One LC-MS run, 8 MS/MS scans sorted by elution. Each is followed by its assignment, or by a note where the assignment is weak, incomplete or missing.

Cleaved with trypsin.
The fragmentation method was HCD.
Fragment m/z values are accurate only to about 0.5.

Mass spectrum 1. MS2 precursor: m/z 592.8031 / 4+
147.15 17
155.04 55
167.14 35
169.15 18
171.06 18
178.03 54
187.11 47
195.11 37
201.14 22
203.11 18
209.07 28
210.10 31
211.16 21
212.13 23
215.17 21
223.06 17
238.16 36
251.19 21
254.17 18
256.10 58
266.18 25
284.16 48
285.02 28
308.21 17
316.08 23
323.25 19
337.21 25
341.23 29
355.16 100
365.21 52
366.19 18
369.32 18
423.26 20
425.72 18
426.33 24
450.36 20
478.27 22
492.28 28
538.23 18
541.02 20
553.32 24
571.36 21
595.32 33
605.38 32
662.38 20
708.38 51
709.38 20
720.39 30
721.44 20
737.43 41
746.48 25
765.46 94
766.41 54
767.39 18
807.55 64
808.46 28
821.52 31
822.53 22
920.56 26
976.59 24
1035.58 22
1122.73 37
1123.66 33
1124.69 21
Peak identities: none made
Assignment: no reliable match
Precursor neutral mass: 2367.183 Da

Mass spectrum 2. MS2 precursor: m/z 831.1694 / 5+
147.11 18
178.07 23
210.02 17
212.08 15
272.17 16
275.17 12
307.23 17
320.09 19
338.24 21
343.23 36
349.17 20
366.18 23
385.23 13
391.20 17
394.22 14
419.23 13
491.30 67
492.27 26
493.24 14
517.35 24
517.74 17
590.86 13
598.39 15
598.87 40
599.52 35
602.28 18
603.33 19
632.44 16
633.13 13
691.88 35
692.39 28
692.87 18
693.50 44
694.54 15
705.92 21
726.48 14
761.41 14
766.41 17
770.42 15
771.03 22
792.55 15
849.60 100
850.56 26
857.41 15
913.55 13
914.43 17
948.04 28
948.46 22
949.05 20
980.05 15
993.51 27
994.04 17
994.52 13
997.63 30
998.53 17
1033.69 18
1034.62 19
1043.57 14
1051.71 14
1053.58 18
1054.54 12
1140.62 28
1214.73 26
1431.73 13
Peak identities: none made
Assignment: unknown
Precursor neutral mass: 4150.811 Da

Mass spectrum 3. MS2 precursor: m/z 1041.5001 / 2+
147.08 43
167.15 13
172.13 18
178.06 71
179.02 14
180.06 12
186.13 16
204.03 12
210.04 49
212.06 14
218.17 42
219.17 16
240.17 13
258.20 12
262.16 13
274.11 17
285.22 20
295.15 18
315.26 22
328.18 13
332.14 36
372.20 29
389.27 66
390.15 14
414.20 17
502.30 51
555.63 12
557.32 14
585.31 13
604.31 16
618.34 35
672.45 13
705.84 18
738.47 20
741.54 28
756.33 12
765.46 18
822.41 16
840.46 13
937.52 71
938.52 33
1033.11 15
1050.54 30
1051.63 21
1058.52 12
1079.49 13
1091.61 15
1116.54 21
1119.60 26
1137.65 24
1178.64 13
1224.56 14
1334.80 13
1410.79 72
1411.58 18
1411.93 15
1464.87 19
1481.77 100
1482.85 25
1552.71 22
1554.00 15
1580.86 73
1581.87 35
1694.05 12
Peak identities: 147.08 is y1 | 218.17 is y2 | 332.14 is y3 | 389.27 is y4 | 502.30 is y5 | 672.45 is y7 | 1464.87 is y15 | 295.15 is b2 | 618.34 is b4 | 765.46 is b5 | 822.41 is b6 | 937.52 is b7 | 1050.54 is b8 | 1137.65 is b9 | 1224.56 is b10 | 1410.79 is b12 | 705.84 is b12(2+) | 1481.77 is b13 | 741.54 is b13(2+) | 1580.86 is b14 | 1694.05 is b15 | 315.26 is y3-NH3 | 372.20 is y4-NH3 | 840.46 is y9-H2O | 1119.60 is b9-H2O | 390.15 is y4+i | 938.52 is b7+i | 1051.63 is b8+i | 1482.85 is b13+i | 1581.87 is b14+i
Assignment: FFEH(+57.02)FGDLSSADAVLGNAK
Match confidence: 55%
Lower-ranked matches: FFE(+57.02)HFGDLSSADAVLGNAK, 20%; another sequence or form, 25%
Too few site-determining ions to place the modification firmly.
Precursor neutral mass: 2080.986 Da

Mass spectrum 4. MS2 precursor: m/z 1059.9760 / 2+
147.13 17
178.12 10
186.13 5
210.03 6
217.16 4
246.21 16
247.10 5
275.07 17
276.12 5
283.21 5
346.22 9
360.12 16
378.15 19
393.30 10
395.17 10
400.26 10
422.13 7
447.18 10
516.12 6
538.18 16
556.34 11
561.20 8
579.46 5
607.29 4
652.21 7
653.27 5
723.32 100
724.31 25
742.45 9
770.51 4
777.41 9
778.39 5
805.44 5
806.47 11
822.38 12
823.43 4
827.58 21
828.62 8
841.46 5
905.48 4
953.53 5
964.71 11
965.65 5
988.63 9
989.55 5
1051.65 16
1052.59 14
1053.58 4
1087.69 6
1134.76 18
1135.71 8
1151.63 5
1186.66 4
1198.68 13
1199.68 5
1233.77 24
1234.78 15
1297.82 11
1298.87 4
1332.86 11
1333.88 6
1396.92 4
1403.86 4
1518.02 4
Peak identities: 147.13 is y1 | 246.21 is y2 | 393.30 is y3 | 556.34 is y4 | 770.51 is y6 | 827.58 is y7 | 964.71 is y8 | 1051.65 is y9 | 1198.68 is y10 | 1297.82 is y11 | 1396.92 is y12 | 988.63 is y17(2+) | 378.15 is b3 | 538.18 is b4 | 652.21 is b5 | 723.32 is b6 | 822.38 is b7 | 360.12 is b3-H2O | 805.44 is b7-NH3 | 724.31 is b6+i | 823.43 is b7+i | 828.62 is y7+i | 965.65 is y8+i | 1199.68 is y10+i | 1298.87 is y11+i
Assignment: C(+39.99)SFC(+57.02)NAVVM(+15.99)SHGTLYFVK
Match confidence: 90%
Lower-ranked matches: none in contention
Cleavages seen: 15 of 17
Precursor neutral mass: 2117.937 Da
Order not shown by the fragments: S2-F3, T13-L14

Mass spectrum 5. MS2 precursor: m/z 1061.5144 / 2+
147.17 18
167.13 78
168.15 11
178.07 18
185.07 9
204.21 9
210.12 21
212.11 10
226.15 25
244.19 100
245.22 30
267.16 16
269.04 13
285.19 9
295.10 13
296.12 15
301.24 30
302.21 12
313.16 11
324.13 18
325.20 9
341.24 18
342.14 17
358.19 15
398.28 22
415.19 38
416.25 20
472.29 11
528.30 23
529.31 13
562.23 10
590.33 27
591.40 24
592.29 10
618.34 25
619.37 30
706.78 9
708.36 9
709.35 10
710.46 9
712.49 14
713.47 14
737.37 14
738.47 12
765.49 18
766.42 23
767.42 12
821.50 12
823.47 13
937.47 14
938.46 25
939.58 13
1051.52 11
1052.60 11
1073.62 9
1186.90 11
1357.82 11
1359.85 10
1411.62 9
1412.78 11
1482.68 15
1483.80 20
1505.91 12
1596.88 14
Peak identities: 147.17 is y1 | 244.19 is y2 | 358.19 is y3 | 415.19 is y4 | 528.30 is y5 | 712.49 is y7 | 1357.82 is y14 | 821.50 is y16(2+) | 295.10 is b2 | 618.34 is b4 | 765.49 is b5 | 937.47 is b7 | 226.15 is y2-H2O | 341.24 is y3-NH3 | 398.28 is y4-NH3 | 267.16 is a2 | 590.33 is a4 | 737.37 is a5 | 1052.60 is precursor-H2O(2+)
Assignment: FFE(+57.02)HFGDLSSADAILGNPK
Match confidence: 45%
Lower-ranked matches: FFEH(+57.02)FGDLSSADAILGNPK, 20%; (+57.02)-FFEHFGDLSSADAILGNPK, 10%; another sequence or form, 25%
Too few site-determining ions to place the modification firmly.
Precursor neutral mass: 2121.014 Da

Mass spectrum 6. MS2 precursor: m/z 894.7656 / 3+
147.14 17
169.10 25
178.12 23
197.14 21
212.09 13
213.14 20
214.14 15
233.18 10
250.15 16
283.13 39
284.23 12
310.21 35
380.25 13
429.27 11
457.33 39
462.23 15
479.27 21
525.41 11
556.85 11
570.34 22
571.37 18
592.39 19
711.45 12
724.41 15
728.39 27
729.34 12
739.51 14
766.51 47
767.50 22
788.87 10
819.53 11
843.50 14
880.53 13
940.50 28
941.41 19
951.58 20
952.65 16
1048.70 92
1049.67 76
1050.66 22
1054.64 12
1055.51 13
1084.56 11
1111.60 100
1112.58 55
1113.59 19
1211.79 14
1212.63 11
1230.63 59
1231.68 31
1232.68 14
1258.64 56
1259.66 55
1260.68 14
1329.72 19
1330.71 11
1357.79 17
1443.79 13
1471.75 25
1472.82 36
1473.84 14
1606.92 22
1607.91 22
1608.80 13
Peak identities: 147.14 is y1 | 310.21 is y2 | 457.33 is y3 | 570.34 is y4 | 766.51 is y6 | 880.53 is y7 | 951.58 is y8 | 1048.70 is y9 | 1211.79 is y10 | 479.27 is b8(2+) | 1054.64 is b9 | 1111.60 is b10 | 1258.64 is b11 | 1357.79 is b12 | 1471.75 is b13 | 728.39 is b6-NH3 | 940.50 is b8-NH3 | 729.34 is b6-NH3+i | 767.50 is y6+i | 941.41 is b8-NH3+i | 1049.67 is y9+i | 1112.58 is b10+i | 1212.63 is y10+i | 1259.66 is b11+i
Assignment: C(+57.02)PFPSRPDN(-17.03)GFVNYPANPVLFYK
Match confidence: 35%
Lower-ranked matches: another sequence or form, 65%
Precursor neutral mass: 2681.275 Da

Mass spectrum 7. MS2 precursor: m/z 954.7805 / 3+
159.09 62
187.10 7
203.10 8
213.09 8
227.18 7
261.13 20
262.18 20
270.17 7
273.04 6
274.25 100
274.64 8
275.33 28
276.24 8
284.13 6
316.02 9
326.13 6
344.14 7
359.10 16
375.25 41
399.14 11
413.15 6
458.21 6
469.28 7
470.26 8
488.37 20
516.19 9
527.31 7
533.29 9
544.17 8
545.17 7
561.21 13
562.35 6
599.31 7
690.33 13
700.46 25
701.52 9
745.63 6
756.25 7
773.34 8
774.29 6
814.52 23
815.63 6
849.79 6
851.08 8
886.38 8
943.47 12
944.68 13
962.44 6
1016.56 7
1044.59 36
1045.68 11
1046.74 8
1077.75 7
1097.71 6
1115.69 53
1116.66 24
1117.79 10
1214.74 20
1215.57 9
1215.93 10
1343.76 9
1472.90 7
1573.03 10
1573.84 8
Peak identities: 262.18 is y2 | 375.25 is y3 | 488.37 is y4 | 700.46 is y6 | 814.52 is y7 | 943.47 is y8 | 1044.59 is y9 | 1115.69 is y10 | 1214.74 is y11 | 261.13 is b2 | 561.21 is b4 | 690.33 is b5 | 1097.71 is y10-H2O | 544.17 is b4-NH3 | 773.34 is b6-H2O | 886.38 is b7-H2O | 533.29 is a4 | 159.09 is Imm-W | 562.35 is b4+i | 701.52 is y6+i | 815.63 is y7+i | 1045.68 is y9+i | 1116.66 is y10+i | 1215.57 is y11+i
Assignment: YN(-17.03)NWETIEAWTEQVATENPDLISR
Match confidence: 45%
Lower-ranked matches: YNN(-17.03)WETIEAWTEQVATENPDLISR, 25%; another sequence or form, 30%
Too few site-determining ions to place the modification firmly.
Precursor neutral mass: 2861.320 Da

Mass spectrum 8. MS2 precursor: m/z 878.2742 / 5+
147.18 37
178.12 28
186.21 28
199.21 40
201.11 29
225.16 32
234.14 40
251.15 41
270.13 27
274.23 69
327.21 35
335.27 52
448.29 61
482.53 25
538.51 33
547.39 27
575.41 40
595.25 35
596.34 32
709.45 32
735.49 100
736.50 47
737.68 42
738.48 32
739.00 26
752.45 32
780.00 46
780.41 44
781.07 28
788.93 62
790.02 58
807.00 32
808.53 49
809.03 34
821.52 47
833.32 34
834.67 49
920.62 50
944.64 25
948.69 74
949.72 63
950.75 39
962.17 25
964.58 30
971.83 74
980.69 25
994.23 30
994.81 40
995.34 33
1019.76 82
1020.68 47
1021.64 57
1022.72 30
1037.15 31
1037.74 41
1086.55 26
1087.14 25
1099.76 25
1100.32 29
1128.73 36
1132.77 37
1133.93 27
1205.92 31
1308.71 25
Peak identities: 147.18 is y1 | 234.14 is y2 | 335.27 is y3 | 448.29 is y4 | 547.39 is y5 | 735.49 is y7 | 834.67 is y8 | 948.69 is y9 | 1019.76 is y10 | 1132.77 is y11 | 1099.76 is y21(2+) | 821.52 is b7 | 920.62 is b8 | 1021.64 is b9 | 1205.92 is b11 | 808.53 is b14(2+) | 971.83 is b17(2+) | 199.21 is a2 | 736.50 is y7+i | 1020.68 is y10+i | 1022.72 is b9+i | 1133.93 is y11+i
Assignment: LLSH(+57.02)SLLVTLAC(+57.02)HLPNDFTPAVHASLDKFLANVSTVLTSK
Match confidence: 55%
Lower-ranked matches: (+57.02)-LLSHSLLVTLAC(+57.02)HLPNDFTPAVHASLDKFLANVSTVLTSK, 5%; another sequence or form, 40%
Too few site-determining ions to place the modification firmly.
Precursor neutral mass: 4386.335 Da